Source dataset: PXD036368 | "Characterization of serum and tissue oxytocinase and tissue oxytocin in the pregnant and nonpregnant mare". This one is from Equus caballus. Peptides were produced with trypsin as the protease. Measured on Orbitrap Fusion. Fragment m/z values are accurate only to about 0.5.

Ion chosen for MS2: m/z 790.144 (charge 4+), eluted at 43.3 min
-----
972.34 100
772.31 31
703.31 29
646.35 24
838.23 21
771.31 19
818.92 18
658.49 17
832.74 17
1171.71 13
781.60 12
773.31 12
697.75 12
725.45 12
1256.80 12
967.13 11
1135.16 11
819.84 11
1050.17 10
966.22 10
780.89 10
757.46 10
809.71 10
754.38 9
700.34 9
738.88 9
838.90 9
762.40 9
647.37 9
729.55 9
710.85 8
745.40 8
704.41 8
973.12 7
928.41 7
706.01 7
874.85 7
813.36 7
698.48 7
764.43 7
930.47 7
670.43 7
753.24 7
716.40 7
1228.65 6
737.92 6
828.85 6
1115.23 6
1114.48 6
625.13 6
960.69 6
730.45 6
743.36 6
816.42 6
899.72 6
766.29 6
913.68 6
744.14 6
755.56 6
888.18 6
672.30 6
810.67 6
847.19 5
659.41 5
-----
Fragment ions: 646.35 y(6) | 703.31 y(7) | 816.42 y(8) | 930.47 y(9) | 972.34 y(27) 3+ | 1256.80 b(23) 2+ | 838.23 b(23) 3+ | 781.60 b(21) 3+ or y(22)-H2O 3+ | 1171.71 b(21) 2+ or y(22)-H2O 2+ | 647.37 y(6) isotope | 704.41 y(7) isotope
Rank 1: DQPQEEADVGPAVHHVYELINLGPSSISR
Conf.: 99%
Modified residues: none
Elemental formula: C137H213N39O47
Monoisotopic mass: 3156.5476 Da
Backbone bonds with an ion: 5 of 28
Taxon: Equus caballus